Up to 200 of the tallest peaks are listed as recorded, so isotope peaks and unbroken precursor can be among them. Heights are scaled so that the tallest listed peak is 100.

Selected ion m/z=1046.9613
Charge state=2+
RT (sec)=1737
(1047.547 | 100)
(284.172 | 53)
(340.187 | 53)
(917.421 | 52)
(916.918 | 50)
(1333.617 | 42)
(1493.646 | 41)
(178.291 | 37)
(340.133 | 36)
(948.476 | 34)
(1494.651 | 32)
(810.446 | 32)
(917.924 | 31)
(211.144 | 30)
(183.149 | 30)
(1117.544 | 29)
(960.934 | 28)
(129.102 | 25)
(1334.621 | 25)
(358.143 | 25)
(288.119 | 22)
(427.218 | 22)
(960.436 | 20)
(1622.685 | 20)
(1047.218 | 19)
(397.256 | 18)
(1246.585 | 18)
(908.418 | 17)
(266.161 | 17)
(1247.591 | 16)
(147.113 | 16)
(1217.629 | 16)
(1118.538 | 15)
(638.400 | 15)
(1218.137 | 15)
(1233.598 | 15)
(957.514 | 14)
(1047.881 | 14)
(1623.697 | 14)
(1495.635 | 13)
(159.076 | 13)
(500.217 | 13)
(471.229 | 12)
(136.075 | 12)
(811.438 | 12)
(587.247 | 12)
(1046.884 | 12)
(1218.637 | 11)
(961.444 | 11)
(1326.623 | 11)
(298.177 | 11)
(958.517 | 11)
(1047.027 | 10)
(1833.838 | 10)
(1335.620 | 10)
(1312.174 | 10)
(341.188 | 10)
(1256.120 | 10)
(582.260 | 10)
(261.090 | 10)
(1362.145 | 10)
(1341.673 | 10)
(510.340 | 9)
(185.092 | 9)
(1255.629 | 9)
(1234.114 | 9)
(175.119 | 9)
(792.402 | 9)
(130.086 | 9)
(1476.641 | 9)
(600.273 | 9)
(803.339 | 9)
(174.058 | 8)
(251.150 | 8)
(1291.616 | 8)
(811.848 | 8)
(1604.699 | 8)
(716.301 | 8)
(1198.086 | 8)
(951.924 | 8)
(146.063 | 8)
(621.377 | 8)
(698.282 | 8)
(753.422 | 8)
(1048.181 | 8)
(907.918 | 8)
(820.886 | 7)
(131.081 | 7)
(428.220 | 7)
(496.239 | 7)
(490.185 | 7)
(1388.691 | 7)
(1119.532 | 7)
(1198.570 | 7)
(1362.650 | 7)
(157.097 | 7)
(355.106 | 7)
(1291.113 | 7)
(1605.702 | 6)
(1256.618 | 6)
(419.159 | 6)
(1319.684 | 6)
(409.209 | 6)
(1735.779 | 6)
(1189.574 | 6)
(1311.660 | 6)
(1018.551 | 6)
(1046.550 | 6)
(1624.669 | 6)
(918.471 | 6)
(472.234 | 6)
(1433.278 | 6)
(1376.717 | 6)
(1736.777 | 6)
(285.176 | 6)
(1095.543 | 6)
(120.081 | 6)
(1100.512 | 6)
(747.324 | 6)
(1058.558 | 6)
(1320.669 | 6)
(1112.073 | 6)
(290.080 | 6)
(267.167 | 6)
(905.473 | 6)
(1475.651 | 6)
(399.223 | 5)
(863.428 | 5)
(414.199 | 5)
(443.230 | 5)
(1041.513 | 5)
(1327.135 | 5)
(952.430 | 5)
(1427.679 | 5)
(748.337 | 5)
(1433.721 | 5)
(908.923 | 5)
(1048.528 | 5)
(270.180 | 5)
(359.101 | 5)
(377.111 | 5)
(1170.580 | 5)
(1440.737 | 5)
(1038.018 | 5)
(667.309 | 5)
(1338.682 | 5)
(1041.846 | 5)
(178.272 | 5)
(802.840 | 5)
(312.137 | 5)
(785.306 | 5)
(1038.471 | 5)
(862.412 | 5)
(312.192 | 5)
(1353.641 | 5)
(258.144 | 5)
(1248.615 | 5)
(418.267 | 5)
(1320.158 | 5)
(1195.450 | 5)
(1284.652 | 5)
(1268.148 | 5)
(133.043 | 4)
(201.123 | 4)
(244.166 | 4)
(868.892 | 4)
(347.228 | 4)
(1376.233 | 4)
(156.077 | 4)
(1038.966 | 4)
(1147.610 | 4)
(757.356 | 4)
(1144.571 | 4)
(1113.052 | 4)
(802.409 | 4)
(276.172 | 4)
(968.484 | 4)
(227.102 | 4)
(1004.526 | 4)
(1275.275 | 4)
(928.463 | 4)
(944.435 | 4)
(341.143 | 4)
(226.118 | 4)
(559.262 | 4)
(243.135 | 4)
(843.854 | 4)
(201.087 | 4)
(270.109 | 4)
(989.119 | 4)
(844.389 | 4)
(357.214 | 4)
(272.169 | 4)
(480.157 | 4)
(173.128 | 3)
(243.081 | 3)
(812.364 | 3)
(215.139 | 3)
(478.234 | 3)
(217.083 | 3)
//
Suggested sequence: (ac)-MSPLEC(cam)SEC(cam)FGDQLLHK, probability 0.99
Modifications: acetylation on the N-terminus, carbamidomethylation on C6 and carbamidomethylation on C9
Calculated monoisotopic mass: 2091.9064 Da
Backbone bonds with an ion: 16 of 16
Taxon: Mus musculus
Stretches of unproven order: none
Explained peaks:
120.08: imm(F)
129.10: y1-H2O
130.09: y1-NH3
133.04: imm(C(cam))
146.06: a1
147.11: y1
157.10: int(SP-CO)
174.06: b1
183.15: int(PL-CO)
185.09: int(SP)
211.14: int(PL)
215.14: int(LE-CO)
217.08: int(SE)
243.08: b2-H2O
243.14: int(LE)
251.15: int(LH)
261.09: b2
266.16: y2-H2O
267.17: y2-H2O M+1
284.17: y2
285.18: y2 M+1
290.08: int(EC(cam))
298.18: int(SPL)
340.13: b3-H2O
340.19: int(PLE)
341.19: int(PLE) M+1
358.14: b3
359.10: int(EC(cam)S-H2O)
377.11: int(EC(cam)S)
397.26: y3
414.20: int(GDQL)
427.22: int(SPLE)
428.22: int(SPLE) M+1
443.23: a4
471.23: b4
472.23: b4 M+1
480.16: int(C(cam)FGD)
500.22: int(PLEC(cam))
510.34: y4
582.26: b5-H2O
587.25: int(PLEC(cam)S)
600.27: b5
621.38: y5-NH3
638.40: y5
667.31: y11^2+
747.32: y12^2+
753.42: y6
802.84: y13-H2O^2+
803.34: y13-NH3^2+
810.45: y7
811.85: y13^2+
907.92: y15-H2O^2+
916.92: y15^2+
917.42: y15^2+ M+1
917.92: y15^2+ M+2
951.92: y16-NH3^2+
952.43: y16-NH3^2+ M+1
957.51: y8
958.52: y8 M+1
960.44: y16^2+
960.93: y16^2+ M+1
961.44: y16^2+ M+2
1100.51: y9-NH3
1117.54: y9
1118.54: y9 M+1
1119.53: y9 M+2
1246.59: y10
1247.59: y10 M+1
1333.62: y11
1334.62: y11 M+1
1335.62: y11 M+2
1475.65: y12-H2O
1493.65: y12
1494.65: y12 M+1
1604.70: y13-H2O
1605.70: y13-H2O M+1
1622.69: y13
1623.70: y13 M+1
1735.78: y14
1736.78: y14 M+1
Probably co-isolated: SAEMAADAGDNFKETYVGHELLNMEASLK, 3+, precursor 1047.82. Ions: b2 159.08, b3 288.12, y3 347.23, y4 418.27, b4 419.16, y8 905.47, y11 1284.65, y12 1341.67

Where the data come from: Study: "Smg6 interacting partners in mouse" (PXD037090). Species sampled: Mus musculus. Protease used: trypsin. Instrument = LTQ Orbitrap Elite; fragmentation = HCD.